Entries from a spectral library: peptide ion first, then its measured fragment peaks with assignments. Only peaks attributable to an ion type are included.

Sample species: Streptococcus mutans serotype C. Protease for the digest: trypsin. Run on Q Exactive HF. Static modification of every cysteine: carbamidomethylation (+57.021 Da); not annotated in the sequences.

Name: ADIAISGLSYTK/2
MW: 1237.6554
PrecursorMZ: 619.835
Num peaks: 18
86.097 100 immonium L/I
129.102 21 y1-H2O+
136.075 6 immonium Y
147.112 5 y1+
159.077 5 a2+
187.071 10 b2+
201.123 5 internal IS
248.160 9 y2+
272.159 6 a3+
300.155 36 b3+
326.171 7 y6-NH3++
371.191 16 b4+
411.219 6 y3+
498.256 11 y4+
668.360 13 y6+
755.392 39 y7+
868.478 26 y8+
939.514 23 y9+
Confidence in the match: near certain, 99%

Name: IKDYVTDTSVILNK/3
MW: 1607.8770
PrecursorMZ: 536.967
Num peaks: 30
129.102 100 y1-H2O+
130.086 10 y1-NH3+
136.076 22 immonium Y
147.113 19 y1+
159.113 16 internal SV-CO
171.077 11 internal TS-H2O
185.165 12 internal VI-CO
187.108 10 internal SV
189.087 14 internal TS
213.160 10 internal VI
217.081 18 internal TD
227.175 9 internal IL
228.134 10 internal LN
242.186 10 b2+
244.129 22 y2-NH3+
251.102 22 internal DY-CO
261.155 69 y2+
279.097 25 internal DY
300.192 14 internal SVI
357.213 18 b3+
374.239 62 y3+
378.165 12 internal DYV
487.324 73 y4+
506.261 9 internal KDYV
586.392 39 y5+
619.345 18 b5+
673.424 44 y6+
774.472 20 y7+
835.419 13 b7+
889.498 14 y8+
Confidence in the match: near certain, 99%

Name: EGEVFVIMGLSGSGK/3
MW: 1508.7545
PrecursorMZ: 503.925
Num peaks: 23
104.053 33 immonium M
120.081 50 immonium F
129.102 31 y1-H2O+
130.086 14 y1-NH3+
147.113 32 y1+
204.134 12 y2+
219.149 14 internal VF-CO
247.144 16 internal VF
286.141 6 internal GEV
291.166 16 y3+
298.103 14 b3-H2O+
316.114 14 b3+
348.187 19 y4+
397.170 24 b4-H2O+
415.185 11 b4+
435.219 52 y5+
544.241 16 b5-H2O+
548.302 20 y6+
562.247 22 b5+
605.325 100 y7+
661.317 17 b6+
736.364 71 y8+
849.450 15 y9+
Confidence in the match: near certain, 99%

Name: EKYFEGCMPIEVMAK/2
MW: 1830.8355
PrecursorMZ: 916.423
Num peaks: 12
129.102 100 y1-H2O+
136.076 38 immonium Y
218.150 13 y2+
240.133 77 b2-H2O+
258.143 15 b2+
302.153 40 internal VMA
349.188 18 y3+
421.208 23 b3+
577.302 17 y5+
787.429 44 y7+
918.475 14 y8+
1135.516 58 y10+
Confidence in the match: near certain, 99%